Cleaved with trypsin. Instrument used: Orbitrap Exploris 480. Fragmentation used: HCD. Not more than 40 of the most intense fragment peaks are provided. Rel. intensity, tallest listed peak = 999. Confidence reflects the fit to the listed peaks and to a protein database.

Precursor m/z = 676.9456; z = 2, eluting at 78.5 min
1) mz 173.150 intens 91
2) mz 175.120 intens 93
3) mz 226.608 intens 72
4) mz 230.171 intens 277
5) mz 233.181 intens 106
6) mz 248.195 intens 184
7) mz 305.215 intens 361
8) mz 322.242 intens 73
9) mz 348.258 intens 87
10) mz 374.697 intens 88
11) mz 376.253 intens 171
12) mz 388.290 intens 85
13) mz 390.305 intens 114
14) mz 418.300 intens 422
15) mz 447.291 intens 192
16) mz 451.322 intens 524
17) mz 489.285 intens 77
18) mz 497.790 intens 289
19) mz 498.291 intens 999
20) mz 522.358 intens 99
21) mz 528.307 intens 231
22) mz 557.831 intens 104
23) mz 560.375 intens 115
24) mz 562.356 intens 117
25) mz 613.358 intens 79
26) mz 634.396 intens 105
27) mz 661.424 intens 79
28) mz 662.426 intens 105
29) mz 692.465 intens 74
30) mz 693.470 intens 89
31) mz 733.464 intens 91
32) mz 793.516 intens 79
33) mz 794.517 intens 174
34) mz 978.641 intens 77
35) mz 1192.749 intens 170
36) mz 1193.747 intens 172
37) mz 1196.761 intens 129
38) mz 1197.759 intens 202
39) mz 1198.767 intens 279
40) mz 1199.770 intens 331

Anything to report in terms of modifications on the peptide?
Yes. Present: a TMTpro tag on the N-terminus and a TMTpro tag on K7.

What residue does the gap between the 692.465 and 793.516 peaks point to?
The difference is 101.051, which corresponds to threonine (T), residue mass 101.048.

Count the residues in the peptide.
It contains 7 residues.

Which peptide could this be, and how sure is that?
[TMTpro]-AAITLQK[TMTpro]
Assignment confidence: 95%

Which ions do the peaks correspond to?
tag ion: 305.215
a(1): 348.258
b(1): 376.253
b(2): 447.291
y(1): 451.322
b(3): 560.375
y(2)-17: 562.356
b(4): 661.424
y(3): 692.465
y(4): 793.516

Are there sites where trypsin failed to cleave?
Zero missed sites.